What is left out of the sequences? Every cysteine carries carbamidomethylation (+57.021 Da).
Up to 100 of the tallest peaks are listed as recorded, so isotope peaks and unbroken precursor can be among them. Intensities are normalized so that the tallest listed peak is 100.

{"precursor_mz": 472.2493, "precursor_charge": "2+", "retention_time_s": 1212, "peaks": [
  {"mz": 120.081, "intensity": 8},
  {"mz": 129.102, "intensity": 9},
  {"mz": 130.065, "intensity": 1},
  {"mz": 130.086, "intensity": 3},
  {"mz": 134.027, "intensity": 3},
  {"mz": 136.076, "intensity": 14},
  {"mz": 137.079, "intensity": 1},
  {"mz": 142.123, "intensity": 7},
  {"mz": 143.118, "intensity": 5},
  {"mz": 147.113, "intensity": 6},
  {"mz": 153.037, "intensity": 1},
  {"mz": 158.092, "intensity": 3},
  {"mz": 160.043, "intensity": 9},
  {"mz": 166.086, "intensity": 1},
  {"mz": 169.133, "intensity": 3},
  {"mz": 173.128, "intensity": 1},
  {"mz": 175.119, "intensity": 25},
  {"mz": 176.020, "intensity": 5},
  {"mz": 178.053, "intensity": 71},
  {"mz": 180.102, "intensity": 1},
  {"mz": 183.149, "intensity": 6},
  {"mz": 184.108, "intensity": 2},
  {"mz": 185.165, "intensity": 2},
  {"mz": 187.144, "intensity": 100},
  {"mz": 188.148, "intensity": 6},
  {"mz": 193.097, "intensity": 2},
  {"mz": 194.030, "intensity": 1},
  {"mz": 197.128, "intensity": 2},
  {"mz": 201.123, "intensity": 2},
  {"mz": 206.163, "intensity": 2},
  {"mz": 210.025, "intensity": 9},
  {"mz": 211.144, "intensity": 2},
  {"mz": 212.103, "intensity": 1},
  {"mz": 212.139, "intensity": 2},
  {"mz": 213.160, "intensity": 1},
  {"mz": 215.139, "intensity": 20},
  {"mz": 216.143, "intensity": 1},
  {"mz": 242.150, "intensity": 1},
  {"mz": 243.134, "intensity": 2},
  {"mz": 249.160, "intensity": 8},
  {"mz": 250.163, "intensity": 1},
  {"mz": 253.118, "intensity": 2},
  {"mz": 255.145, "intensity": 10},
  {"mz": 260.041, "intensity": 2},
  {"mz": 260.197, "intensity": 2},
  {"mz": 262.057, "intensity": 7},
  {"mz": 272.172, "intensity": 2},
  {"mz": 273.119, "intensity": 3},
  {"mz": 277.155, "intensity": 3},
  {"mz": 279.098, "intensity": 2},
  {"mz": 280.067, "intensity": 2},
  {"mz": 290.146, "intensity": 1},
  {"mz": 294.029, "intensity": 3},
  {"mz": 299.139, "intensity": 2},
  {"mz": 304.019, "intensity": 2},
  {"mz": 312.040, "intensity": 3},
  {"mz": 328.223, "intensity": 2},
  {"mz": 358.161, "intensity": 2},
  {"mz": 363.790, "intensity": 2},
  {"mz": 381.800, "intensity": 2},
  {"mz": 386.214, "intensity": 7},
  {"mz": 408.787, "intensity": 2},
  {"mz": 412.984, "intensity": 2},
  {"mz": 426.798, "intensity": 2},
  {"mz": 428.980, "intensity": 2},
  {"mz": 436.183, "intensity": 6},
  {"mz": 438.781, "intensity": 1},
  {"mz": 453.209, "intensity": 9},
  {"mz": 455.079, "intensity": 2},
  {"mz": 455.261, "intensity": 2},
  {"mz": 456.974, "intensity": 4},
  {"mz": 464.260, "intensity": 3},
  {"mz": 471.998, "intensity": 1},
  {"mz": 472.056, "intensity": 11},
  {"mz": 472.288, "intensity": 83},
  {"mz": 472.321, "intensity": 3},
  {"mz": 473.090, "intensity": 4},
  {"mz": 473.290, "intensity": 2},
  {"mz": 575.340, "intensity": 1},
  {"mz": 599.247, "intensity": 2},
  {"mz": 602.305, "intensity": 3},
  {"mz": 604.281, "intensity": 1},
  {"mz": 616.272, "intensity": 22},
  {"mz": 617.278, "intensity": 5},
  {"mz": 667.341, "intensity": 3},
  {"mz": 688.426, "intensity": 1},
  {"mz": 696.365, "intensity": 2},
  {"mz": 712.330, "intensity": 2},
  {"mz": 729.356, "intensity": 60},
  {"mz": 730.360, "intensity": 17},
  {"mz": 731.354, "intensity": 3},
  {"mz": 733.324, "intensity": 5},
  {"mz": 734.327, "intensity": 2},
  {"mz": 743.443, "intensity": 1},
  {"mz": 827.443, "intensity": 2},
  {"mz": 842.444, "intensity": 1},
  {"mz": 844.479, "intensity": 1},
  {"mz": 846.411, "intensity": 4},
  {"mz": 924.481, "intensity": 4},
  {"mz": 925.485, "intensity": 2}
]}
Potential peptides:
1. TILYYDR, 0.99
Mods: none | Elemental formula: C44H66N10O13 | Theoretical neutral mass: 942.4811 Da | Error: +3.1 ppm | Bond coverage: 6 of 6 | From protein: Isoform A of Ketohexokinase (KHK, P50053-2) | Position in protein: 109-115 | Protein's organism: Homo sapiens
Peaks accounted for: 187.144 = a2; 729.356 = y5; 175.119 = y1; 616.272 = y4; 215.139 = b2; 730.360 = y5 13C; 136.076 = Imm-Y; 453.209 = y3; 249.160 = int LY-CO; 436.183 = y3-NH3; 188.148 = a2 13C; 617.278 = y4 13C; 158.092 = y1-NH3; 277.155 = int LY; 273.119 = y2-NH3; 599.247 = y4-NH3; 712.330 = y5-NH3; 197.128 = b2-H2O; 328.223 = b3; 279.098 = int YD; 290.146 = y2; 137.079 = Imm-Y 13C; 250.163 = int LY-CO 13C; 216.143 = b2 13C; 842.444 = y6

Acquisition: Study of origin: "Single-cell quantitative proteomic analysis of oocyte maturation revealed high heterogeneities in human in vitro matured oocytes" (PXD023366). Sample origin: Homo sapiens. Recorded for this sample: material: oocyte (single cell); time: metaphase II; treatment: in vitro maturation. Digest: trypsin. Data were collected with HCD fragmentation on Q Exactive HF.